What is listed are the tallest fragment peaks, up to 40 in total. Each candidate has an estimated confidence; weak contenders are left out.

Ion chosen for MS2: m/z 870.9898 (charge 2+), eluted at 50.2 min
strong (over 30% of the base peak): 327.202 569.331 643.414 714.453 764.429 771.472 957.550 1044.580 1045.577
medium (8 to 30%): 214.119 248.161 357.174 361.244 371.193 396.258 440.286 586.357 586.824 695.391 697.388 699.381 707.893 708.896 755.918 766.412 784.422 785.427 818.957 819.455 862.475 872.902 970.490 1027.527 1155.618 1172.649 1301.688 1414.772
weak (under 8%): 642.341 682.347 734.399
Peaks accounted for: 248.16 [y2 +TK]; 361.24 [y3 +I]; 643.41 [y5 +PK(cam)]; 714.45 [y6 +A]; 771.47 [y7 +G]; 957.55 [y8 +W]; 1044.58 [y9 +S]; 1172.65 [y10 +Q]; 586.82 [y10^2+]; 1301.69 [y11 +E]; 1414.77 [y12 +L]; 707.89 [y12^2+]; 764.43 [y13^2+ +I]; 214.12 [b2 +NV]; 327.20 [b3 +I]; 440.29 [b4 +L]; 569.33 [b5 +E]; 697.39 [b6 +Q]; 784.42 [b7 +S]; 970.49 [b8 +W]; 1027.53 [b9 +G]; 1155.62 [y10-17]; 642.34 [y11-18^2+]; 699.38 [y12-17^2+]; 755.92 [y13-17^2+]; 766.41 [b7-18]; 682.35 [b12-17^2+]; 862.48 [precursor-17^2+]; 371.19 [int(LEQ)]; 396.26 [int(PK(cam)I)]; 785.43 [b7 isotope]; 1045.58 [y9 isotope]
Proposed sequence: NVILEQSWGAPK(cam)ITK (confidence 75%); else none of these (confidence 25%)
Measured neutral mass: 1739.965 Da

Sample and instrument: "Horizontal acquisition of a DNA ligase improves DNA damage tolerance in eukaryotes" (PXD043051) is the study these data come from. The sample under study is from Adineta vaga. Recorded for this sample: material: whole animal soluble protein extract. Proteolysis was carried out with trypsin. Measurements were performed with timsTOF Pro as the instrument.